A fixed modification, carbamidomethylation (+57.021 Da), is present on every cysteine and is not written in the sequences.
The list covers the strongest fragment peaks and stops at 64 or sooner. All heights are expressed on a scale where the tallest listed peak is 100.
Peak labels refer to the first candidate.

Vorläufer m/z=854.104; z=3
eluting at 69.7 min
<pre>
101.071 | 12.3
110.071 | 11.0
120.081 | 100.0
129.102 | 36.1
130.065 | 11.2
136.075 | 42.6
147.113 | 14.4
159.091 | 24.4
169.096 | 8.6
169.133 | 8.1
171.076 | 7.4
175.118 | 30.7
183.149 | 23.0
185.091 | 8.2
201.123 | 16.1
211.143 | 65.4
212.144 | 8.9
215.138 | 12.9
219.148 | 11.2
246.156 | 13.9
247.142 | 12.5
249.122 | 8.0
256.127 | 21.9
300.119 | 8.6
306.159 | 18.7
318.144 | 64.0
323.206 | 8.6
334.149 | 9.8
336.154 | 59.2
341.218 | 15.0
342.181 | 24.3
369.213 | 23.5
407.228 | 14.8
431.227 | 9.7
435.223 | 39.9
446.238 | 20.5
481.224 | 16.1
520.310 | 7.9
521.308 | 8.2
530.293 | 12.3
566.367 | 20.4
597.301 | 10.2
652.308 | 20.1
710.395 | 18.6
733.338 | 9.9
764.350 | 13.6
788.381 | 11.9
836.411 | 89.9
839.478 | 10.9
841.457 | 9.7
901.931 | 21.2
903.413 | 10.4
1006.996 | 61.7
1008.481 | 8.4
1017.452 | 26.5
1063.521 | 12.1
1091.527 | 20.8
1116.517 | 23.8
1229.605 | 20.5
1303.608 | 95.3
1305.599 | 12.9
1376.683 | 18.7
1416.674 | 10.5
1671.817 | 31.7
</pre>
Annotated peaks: 175.118 = y1+; 246.156 = y2+; 446.238 = y4+; 733.338 = y7+; 431.227 = y8++; 1091.527 = y10+; 1303.608 = y12+; 652.308 = y12++; 1671.817 = y16+; 836.411 = y16++; 901.931 = y17++; 1006.996 = y19++; 336.154 = b3+; 435.223 = b4+; 171.076 = b2-H2O+; 318.144 = b3-H2O+; 530.293 = b5-H2O+; 407.228 = a4+; 183.149 = internal-LP-CO; 185.091 = internal-PS; 211.143 = internal-LP; 219.148 = internal-FV-CO; 247.142 = internal-FV; 256.127 = internal-PSA; 342.181 = internal-PLM; 369.213 = internal-PSAL; 597.301 = internal-PLMPSA; 120.081 = immonium F
Interpretation: TSFVLPLMPSALPDTEKTADAEAR
Match confidence: confident, 99%
Mods: none | Theoretical neutral mass: 2559.2891 Da | Share of listed intensity explained: 63% | Cleavages seen: 12 of 23 | From protein: Leucine-rich repeat transmembrane protein CCDC168 (CCDC168, Q8NDH2) | Protein's organism: Homo sapiens | Stretches of unproven order: T1-F3, P6-L7, P9-L12, P13-D14, T15-E16, T18-D20, A21-E22

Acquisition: Material from Homo sapiens was analysed. Sample conditions: material: ejaculated spermatozoa. Protein cleavage by trypsin. Frag. method: HCD.